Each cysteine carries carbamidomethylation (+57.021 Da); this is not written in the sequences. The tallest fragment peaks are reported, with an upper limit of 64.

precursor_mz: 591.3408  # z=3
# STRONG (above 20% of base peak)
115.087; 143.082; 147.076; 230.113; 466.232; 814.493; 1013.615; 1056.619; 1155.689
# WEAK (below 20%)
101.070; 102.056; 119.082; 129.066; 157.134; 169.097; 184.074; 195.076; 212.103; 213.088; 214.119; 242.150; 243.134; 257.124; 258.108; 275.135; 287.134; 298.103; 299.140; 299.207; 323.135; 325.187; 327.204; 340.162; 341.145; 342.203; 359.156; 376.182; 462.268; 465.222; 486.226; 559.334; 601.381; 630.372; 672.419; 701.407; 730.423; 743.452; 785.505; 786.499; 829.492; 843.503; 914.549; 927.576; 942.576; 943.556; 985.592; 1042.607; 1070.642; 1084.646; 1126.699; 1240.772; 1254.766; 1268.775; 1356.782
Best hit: AAAIFRAILEVLQTQGA [99%]
Modified residues: none; Precursor error: +0.8 ppm; Share of listed intensity explained: 61%; Bonds covered: 13 of 16; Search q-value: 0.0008; Protein match: Triokinase/FMN cyclase (Tkfc, Q8VC30); Residues the ladder does not order: F5-R6, G16-A17
What each peak is: 1056.619 [b10], 1155.689 [b11], 147.076 [y2], 143.082 [b2], 115.087 [a2], 814.493 [b8], 230.113 [internal QT], 786.499 [a8], 927.576 [b9], 1268.775 [b12], 214.119 [b3], 101.070 [immonium Q], 212.103 [internal QT-H2O], 701.407 [b7], 257.124 [y3-H2O], 242.150 [internal LQ], 258.108 [y3-NH3], 359.156 [y4-NH3], 630.372 [b6], 243.134 [internal LE], 342.203 [b7-H2O^2+], 376.182 [y4], 299.207 [a4], 275.135 [y3], 327.204 [b4], 1240.772 [a12], 129.066 [y2-H2O], 287.134 [internal TQG], 102.056 [immonium E], 486.226 [y5-H2O]

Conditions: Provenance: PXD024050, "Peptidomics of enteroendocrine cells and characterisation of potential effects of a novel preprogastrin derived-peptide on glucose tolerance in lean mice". Derived from Mus musculus. FACS-sorted cells or tissue homogenised in 6 M guanidine HCl, 80% acetonitrile precipitation, HLB µElution SPE, reduction and alkylation; nano-flow LC-MS/MS on Q Exactive Plus, data-dependent acquisition, PEAKS identification. Data were acquired on peptides that had not been treated with a protease.